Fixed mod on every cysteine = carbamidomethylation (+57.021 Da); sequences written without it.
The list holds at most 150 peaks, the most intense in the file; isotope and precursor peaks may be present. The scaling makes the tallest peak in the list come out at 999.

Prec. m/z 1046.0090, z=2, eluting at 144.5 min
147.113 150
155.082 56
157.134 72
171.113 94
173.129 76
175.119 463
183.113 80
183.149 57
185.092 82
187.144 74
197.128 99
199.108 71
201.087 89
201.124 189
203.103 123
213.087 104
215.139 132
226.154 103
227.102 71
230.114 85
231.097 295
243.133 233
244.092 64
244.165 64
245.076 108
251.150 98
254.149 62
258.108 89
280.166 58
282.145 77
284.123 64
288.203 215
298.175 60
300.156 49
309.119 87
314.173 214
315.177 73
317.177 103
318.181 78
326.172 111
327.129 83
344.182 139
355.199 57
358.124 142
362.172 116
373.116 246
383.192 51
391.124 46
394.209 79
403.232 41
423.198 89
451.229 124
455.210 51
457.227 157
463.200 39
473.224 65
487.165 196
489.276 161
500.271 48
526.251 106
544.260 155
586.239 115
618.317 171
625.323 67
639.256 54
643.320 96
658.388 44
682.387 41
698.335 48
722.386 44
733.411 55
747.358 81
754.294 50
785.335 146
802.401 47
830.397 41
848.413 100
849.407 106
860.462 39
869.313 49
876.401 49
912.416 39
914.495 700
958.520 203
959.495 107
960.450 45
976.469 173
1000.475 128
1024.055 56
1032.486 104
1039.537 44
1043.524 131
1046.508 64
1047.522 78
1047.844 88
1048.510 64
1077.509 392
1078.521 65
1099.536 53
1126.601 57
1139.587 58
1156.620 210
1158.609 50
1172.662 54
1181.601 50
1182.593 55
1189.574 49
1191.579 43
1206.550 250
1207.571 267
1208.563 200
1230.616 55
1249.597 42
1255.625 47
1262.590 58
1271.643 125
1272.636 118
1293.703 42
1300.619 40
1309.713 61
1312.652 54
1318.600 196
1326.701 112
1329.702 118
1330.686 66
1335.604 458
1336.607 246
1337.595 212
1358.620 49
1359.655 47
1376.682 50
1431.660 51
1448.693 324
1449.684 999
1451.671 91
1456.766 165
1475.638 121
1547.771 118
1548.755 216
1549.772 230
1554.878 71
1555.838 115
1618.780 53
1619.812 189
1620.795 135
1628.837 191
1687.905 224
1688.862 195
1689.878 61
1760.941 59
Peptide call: TELEAVLEETQTEESNLR (99%)
Elemental formula: C86H143N23O37
Calculated monoisotopic mass: 2090.0015 Da
Matched intensity: 30%
From protein: Paramyosin (A0A3Q0KEE5)
Species: Schistosoma mansoni
Measured neutral mass: 2090.003 Da
Order taken from the database: T1-E2, S15-N16
Explained peaks: 175.119 -> y1 +R | 288.203 -> y2 +L | 489.276 -> y4 +SN | 618.317 -> y5 +E | 747.358 -> y6 +E | 848.413 -> y7 +T | 976.469 -> y8 +Q | 1077.509 -> y9 +T | 1206.550 -> y10 +E | 1335.604 -> y11 +E | 1448.693 -> y12 +L | 1547.771 -> y13 +V | 1618.780 -> y14 +A | 231.097 -> b2 +TE | 344.182 -> b3 +L | 473.224 -> b4 +E | 544.260 -> b5 +A | 643.320 -> b6 +V | 830.397 -> y7-H2O | 1318.600 -> y11-NH3 | 1431.660 -> y12-NH3 | 213.087 -> b2-H2O | 326.172 -> b3-H2O | 455.210 -> b4-H2O | 526.251 -> b5-H2O | 625.323 -> b6-H2O | 203.103 -> a2 | 282.145 -> EAV-H2O internal | 300.156 -> EAV internal | 314.173 -> LEA internal | 315.177 -> LEA internal 13C | 1078.521 -> y9 13C | 1336.607 -> y11 13C

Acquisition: The sample derives from Schistosoma mansoni. Sample details: material: male posterior third (back end); time: adult, 45 days after mouse infection; sex: male. Digestion was done with trypsin.